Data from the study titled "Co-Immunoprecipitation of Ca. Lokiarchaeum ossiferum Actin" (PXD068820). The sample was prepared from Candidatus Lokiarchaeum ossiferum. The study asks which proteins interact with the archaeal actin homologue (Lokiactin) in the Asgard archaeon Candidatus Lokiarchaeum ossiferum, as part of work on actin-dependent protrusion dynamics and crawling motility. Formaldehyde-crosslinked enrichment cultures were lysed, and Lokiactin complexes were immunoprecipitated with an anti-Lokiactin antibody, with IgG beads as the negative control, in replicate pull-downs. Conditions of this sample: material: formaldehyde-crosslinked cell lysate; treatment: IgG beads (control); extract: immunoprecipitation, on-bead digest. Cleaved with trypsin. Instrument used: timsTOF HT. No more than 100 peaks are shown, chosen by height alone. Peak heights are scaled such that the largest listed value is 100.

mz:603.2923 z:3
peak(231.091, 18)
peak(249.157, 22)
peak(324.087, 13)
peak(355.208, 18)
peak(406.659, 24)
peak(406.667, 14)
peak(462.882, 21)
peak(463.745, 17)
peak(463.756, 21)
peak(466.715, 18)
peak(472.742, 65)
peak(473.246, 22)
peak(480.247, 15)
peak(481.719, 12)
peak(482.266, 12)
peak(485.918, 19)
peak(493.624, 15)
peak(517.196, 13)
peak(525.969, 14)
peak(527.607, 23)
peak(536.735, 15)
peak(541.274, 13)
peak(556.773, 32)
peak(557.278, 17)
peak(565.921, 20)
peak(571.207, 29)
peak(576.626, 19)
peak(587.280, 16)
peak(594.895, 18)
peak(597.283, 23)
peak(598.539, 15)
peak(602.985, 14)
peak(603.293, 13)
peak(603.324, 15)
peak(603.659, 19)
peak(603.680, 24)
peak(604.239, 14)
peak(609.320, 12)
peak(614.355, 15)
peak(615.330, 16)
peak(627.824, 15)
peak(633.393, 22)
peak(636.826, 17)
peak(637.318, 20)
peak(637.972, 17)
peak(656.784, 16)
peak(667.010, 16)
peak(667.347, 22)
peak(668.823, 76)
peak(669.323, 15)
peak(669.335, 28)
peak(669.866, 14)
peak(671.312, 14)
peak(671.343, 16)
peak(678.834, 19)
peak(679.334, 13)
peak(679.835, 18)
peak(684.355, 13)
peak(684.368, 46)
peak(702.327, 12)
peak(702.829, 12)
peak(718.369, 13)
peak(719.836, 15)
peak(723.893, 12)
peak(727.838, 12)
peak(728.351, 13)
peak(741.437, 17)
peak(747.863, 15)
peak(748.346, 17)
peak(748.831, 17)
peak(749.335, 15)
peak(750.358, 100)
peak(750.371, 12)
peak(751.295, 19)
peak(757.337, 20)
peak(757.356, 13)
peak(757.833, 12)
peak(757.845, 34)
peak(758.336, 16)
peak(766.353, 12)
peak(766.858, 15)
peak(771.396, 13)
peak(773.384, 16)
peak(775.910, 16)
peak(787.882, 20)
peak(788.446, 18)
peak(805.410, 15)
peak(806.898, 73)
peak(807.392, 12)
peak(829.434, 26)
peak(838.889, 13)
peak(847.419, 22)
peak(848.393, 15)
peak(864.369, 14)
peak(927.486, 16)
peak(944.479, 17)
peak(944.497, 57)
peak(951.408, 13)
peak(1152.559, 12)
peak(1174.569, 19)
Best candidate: LYQTENDPYSEIHAK
Estimated confidence: almost certain, 99%
Other possibilities: -
Modifications: none | Molecular formula: C80H118N20O28 | Theoretical neutral mass: 1806.8424 Da | Precursor error: +7.0 ppm | Matched intensity: 22% | Backbone bonds with an ion: 7 of 14 | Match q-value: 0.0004 | Protein match: ATP-dependent RNA helicase SrmB (NEF87_000481, A0ABY6HL95) | Location: 983-997 | Neutral mass: 1806.855 Da
Explained peaks:
m/z 249.157: a2
m/z 355.208: y3
m/z 463.745: y8-H2O++
m/z 472.742: y8++
m/z 473.246: y8++ isotope
m/z 587.280: y10++
m/z 597.283: precursor-H2O+++
m/z 667.347: y6-NH3
m/z 684.368: y6
m/z 702.327: y12++
m/z 702.829: y12++ isotope
m/z 757.356: y13-H2O++
m/z 757.845: y13-NH3++
m/z 766.353: y13++
m/z 766.858: y13++ isotope
m/z 829.434: y7-H2O
m/z 838.889: y14-H2O++
m/z 847.419: y7
m/z 864.369: b7
m/z 944.479: y8